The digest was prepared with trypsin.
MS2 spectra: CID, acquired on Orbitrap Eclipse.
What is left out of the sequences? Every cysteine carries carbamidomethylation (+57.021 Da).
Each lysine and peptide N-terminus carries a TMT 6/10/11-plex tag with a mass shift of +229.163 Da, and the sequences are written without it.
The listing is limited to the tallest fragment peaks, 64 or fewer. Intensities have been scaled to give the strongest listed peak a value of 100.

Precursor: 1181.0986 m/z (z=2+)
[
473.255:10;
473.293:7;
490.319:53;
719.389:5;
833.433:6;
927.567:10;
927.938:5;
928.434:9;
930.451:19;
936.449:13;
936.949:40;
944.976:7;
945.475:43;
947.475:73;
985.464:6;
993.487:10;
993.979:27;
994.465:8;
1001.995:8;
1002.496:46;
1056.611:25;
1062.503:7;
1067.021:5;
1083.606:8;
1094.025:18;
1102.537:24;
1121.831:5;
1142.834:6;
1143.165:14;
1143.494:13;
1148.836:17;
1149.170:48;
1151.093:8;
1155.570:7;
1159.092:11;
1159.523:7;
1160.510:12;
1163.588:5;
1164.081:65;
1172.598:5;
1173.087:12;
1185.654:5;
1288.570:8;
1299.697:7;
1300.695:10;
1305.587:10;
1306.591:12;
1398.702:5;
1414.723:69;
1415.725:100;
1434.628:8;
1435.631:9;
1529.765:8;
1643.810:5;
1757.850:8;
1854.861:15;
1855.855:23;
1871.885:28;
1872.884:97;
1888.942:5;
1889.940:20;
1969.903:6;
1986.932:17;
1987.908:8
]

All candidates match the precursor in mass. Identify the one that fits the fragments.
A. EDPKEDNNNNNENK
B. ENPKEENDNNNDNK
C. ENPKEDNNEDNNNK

Which one? B, ENPKEENDNNNDNK. Compare the matched b and y ions: 5 for A, 18 for B and 14 for C.

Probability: 99%
Annotated peaks: 473.255 = b_2 | 473.293 = y_2-NH3 | 490.319 = y_2 | 719.389 = y_4 | 833.433 = y_5 | 927.567 = b_4 | 927.938 = b_12-NH3++ | 928.434 = b_12-NH3++ isotope | 930.451 = y_6-NH3 | 936.449 = b_12++ | 944.976 = y_12++ | 947.475 = y_6 | 993.487 = y_13-NH3++ | 1001.995 = y_13++ | 1056.611 = b_5 | 1062.503 = y_7 | 1159.523 = y_8-NH3 | 1185.654 = b_6 | 1288.570 = y_9-NH3 | 1299.697 = b_7 | 1300.695 = b_7 isotope | 1305.587 = y_9 | 1306.591 = y_9 isotope | 1414.723 = b_8 | 1415.725 = b_8 isotope | 1434.628 = y_10 | 1435.631 = y_10 isotope | 1854.861 = b_12-NH3 | 1855.855 = b_12-NH3 isotope | 1871.885 = b_12 | 1888.942 = y_12